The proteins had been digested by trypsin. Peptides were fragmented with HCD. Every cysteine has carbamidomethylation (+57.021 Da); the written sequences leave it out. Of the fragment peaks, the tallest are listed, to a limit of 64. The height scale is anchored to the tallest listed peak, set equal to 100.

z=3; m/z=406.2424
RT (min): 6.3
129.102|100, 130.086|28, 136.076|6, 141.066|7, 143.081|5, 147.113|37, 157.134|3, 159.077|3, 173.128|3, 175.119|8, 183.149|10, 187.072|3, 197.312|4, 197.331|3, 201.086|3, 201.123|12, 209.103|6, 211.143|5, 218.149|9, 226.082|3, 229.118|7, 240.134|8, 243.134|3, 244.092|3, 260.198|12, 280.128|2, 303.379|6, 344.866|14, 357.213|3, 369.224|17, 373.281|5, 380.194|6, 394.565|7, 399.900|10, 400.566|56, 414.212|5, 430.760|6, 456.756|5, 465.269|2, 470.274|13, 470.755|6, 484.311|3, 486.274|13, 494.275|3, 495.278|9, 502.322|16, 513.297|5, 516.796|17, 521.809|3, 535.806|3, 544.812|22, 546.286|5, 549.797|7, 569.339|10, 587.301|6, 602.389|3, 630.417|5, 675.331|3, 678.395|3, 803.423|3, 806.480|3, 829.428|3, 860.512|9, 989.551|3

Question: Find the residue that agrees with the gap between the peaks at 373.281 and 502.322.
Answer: Gap 129.041: glutamate (E), residue mass 129.043.

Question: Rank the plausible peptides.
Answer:
1) KVETEKEILK: 99%

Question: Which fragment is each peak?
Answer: 129.102 = y1-H2O | 130.086 = y1-NH3 | 147.113 = y1 | 201.123 = internal-VE-CO | 211.143 = b2-NH3 | 229.118 = internal-VE | 243.134 = internal-EI | 260.198 = y2 | 357.213 = b3 | 373.281 = y3 | 400.566 = precursor-NH3 3+ | 414.212 = b7-NH3 2+ | 430.760 = y7 2+ | 470.755 = b8-NH3 2+ | 484.311 = y4-H2O | 486.274 = y8-H2O 2+ | 495.278 = y8 2+ | 502.322 = y4 | 535.806 = b9 2+ | 544.812 = y9 2+ | 587.301 = b5 | 630.417 = y5 | 860.512 = y7 | 989.551 = y8

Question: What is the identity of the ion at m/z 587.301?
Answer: Identity of m/z 587.301: b5 - the first 5 residues (KVETE), charge 1+.

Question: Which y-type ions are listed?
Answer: y1, y2, y3, y4, y5, y7, y8 and y9.